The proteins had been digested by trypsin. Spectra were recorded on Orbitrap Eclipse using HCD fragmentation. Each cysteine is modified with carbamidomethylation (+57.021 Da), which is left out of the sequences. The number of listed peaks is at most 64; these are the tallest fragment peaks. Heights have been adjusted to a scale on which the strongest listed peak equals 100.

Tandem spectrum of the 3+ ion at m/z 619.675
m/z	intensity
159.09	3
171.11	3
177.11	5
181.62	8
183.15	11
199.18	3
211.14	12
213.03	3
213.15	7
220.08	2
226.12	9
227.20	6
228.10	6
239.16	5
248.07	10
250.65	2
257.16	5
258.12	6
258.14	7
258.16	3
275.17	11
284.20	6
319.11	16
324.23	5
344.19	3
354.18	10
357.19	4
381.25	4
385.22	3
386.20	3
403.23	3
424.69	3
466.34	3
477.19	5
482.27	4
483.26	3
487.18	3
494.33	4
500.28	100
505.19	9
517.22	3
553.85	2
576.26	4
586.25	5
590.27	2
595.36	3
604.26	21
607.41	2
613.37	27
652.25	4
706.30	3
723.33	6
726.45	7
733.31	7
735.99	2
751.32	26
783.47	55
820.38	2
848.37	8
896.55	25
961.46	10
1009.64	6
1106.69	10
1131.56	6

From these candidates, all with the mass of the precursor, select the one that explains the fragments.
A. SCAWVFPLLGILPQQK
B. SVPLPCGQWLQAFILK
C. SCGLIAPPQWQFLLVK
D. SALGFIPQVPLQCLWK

A
b and y ions matched: 19 for A, 0 for B, 1 for C and 0 for D.

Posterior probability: 99%
Interpreted peaks:
275.17 → y2
403.23 → y3
500.28 → y4
250.65 → y4^2+
613.37 → y5
726.45 → y6
783.47 → y7
896.55 → y8
1009.64 → y9
1106.69 → y10
553.85 → y10^2+
248.07 → b2
319.11 → b3
505.19 → b4
604.26 → b5
751.32 → b6
848.37 → b7
961.46 → b8
1131.56 → b10
257.16 → y2-H2O
258.14 → y2-NH3
385.22 → y3-H2O
386.20 → y3-NH3
482.27 → y4-H2O
483.26 → y4-NH3
487.18 → b4-H2O
586.25 → b5-H2O
733.31 → b6-H2O
220.08 → a2
477.19 → a4
576.26 → a5
723.33 → a6
820.38 → a7
171.11 → internal LG
183.15 → internal PL-CO
211.14 → internal PL
226.12 → internal PQ
258.12 → internal AW
284.20 → internal LLG
324.23 → internal PLL
354.18 → internal PQQ
357.19 → internal AWV
381.25 → internal PLLG
494.33 → internal PLLGI
517.22 → internal CAWV
607.41 → internal PLLGIL
159.09 → imm. W